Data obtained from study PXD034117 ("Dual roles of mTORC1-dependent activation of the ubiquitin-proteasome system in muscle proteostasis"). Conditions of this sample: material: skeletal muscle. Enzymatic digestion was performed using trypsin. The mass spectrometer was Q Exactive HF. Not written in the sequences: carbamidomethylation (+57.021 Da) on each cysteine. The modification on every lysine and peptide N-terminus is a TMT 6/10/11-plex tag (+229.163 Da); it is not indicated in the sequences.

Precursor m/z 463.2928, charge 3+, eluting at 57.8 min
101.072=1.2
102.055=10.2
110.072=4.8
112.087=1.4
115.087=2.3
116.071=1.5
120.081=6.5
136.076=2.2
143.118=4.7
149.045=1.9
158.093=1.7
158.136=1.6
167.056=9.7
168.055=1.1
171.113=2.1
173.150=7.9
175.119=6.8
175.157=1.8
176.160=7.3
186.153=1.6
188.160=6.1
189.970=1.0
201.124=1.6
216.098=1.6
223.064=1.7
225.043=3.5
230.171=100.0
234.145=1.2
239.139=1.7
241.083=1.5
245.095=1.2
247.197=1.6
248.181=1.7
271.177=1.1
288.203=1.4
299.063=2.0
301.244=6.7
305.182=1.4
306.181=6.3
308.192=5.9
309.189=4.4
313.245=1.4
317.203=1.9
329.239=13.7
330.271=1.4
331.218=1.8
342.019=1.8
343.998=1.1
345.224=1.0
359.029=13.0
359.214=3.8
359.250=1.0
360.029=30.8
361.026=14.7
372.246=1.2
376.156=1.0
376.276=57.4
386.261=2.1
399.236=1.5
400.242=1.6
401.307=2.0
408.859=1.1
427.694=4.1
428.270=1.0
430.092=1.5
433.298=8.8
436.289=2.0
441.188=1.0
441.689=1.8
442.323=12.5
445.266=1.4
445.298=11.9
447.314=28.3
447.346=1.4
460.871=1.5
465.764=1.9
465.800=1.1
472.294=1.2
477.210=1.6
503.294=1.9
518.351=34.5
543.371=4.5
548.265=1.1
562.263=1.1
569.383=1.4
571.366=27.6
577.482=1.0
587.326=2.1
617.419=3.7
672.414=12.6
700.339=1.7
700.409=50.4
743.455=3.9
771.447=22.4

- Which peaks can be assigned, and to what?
  - 376.276: y1
- 447.314: y2
- 518.351: y3
- 617.419: y4
- 329.239: b1
- 442.323: b2
- 571.366: b3
- 700.409: b4
- 771.447: b5
- 359.250: y1-NH3
- 301.244: a1
- 543.371: a3
- 672.414: a4
- 743.455: a5
- 143.118: AV-CO internal
- 171.113: AV internal
- 102.055: Imm-E
- 230.171: tag ion

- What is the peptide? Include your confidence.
  VLEEAVAAK
Estimated probability: 99%
Competing matches: none in contention

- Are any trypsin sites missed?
  Count: 0.